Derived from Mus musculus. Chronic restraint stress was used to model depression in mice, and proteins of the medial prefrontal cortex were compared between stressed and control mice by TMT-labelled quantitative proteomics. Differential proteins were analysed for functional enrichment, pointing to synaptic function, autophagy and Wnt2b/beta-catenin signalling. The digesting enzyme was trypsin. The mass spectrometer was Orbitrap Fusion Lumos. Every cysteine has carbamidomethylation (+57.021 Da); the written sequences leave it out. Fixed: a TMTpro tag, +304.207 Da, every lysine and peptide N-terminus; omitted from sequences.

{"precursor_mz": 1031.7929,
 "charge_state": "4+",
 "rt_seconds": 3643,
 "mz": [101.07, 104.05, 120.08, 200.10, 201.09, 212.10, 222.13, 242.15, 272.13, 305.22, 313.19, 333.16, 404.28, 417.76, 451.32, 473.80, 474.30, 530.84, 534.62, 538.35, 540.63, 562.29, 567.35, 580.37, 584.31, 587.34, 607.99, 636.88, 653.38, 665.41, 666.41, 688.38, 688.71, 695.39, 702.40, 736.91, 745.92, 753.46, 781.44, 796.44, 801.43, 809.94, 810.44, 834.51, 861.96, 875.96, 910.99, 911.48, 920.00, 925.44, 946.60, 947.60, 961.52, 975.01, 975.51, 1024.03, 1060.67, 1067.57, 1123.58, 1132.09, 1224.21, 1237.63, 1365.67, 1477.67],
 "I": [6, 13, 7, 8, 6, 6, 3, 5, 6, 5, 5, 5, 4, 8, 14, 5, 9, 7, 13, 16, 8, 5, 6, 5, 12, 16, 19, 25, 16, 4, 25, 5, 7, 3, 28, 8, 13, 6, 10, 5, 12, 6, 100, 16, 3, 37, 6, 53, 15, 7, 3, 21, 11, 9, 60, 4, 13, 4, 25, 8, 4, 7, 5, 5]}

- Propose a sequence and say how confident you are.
  KYSADVMSEMAQIAEALLQAGANPNMQDSK 0.99

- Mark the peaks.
  101.07 = Imm-Q; 104.05 = Imm-M; 200.10 = int AQ; 201.09 = int AE; 212.10 = int NP; 242.15 = int QI; 272.13 = int AEA; 305.22 = whole tag; 313.19 = int AQI; 451.32 = y1; 538.35 = y2; 562.29 = y7++; 587.34 = b5++; 636.88 = b6++; 653.38 = y3; 702.40 = b7++; 736.91 = b8-H2O++; 745.92 = b8++; 781.44 = y4; 801.43 = b9-H2O++; 810.44 = b9++; 875.96 = b10++; 911.48 = b11++; 975.51 = b12++; 1067.57 = b14++; 1123.58 = y7; 1132.09 = b15++; 1237.63 = y8; 1365.67 = y10
Likely interfering peptide: VYVPALIFGQLLTSSNYDDDEK, 3+, precursor 1032.55. Ions: 567.35 = b2; 580.37 = y2; 666.41 = b3; 695.39 = y3; 834.51 = b5; 925.44 = y5; 947.60 = b6; 1477.67 = y10